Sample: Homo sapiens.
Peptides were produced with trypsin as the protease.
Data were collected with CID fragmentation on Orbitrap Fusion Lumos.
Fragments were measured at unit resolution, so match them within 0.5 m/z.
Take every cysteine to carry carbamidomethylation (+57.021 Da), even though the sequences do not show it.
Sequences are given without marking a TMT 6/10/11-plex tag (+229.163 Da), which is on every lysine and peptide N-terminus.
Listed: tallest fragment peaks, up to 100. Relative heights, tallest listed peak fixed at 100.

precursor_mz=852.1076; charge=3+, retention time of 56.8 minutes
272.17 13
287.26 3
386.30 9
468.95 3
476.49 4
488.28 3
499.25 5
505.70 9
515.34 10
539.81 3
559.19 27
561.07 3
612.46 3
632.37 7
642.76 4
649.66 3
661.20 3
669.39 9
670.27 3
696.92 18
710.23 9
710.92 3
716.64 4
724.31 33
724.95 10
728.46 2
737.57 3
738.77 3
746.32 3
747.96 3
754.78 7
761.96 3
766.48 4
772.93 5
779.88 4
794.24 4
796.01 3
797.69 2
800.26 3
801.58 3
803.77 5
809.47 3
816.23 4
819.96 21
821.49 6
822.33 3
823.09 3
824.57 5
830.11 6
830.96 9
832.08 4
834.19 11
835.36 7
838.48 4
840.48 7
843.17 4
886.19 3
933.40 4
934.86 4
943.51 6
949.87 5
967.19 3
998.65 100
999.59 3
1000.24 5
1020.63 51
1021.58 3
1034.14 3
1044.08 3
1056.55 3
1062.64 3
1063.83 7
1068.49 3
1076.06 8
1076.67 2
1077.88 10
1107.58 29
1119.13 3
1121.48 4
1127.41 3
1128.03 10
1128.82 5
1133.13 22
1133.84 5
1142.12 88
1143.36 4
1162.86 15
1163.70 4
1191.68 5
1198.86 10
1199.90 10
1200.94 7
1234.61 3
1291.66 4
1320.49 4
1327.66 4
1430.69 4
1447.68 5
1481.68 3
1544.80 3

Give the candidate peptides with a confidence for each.
GVEPGPLGPEERPPPAADASEPR (confidence 99%)

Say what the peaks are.
m/z 272.17: y2 +PR
m/z 488.28: y4 +SE
m/z 559.19: y5 +A
m/z 505.70: y10 2+
m/z 1107.58: y11 +P
m/z 632.37: y12 2+ +R
m/z 696.92: y13 2+ +E
m/z 838.48: y16 2+ +GPE
m/z 943.51: y18 2+ +PL
m/z 1020.63: y20 2+ +PG
m/z 287.26: b1 +G
m/z 386.30: b2 +V
m/z 515.34: b3 +E
m/z 612.46: b4 +P
m/z 669.39: b5 +G
m/z 766.48: b6 +P
m/z 1162.86: b10
m/z 1291.66: b11 +E
m/z 724.31: b12 2+ +R
m/z 1544.80: b13 +P
m/z 772.93: b13 2+
m/z 821.49: b14 2+ +P
m/z 998.65: b18 2+
m/z 1034.14: b19 2+ +A
m/z 1077.88: b20 2+ +S
m/z 1142.12: b21 2+ +E
m/z 1133.13: b21-H2O 2+
m/z 670.27: b5 M+1
m/z 1163.70: b10 M+1

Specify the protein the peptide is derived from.
Histone-lysine N-methyltransferase 2D (KMT2D, O14686), residues 3088 to 3110.

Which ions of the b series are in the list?
b1, b2, b3, b4, b5, b6, b10, b11, b12, b13, b14, b18, b19, b20 and b21.

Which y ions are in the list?
y2, y4, y5, y10, y11, y12, y13, y16, y18 and y20.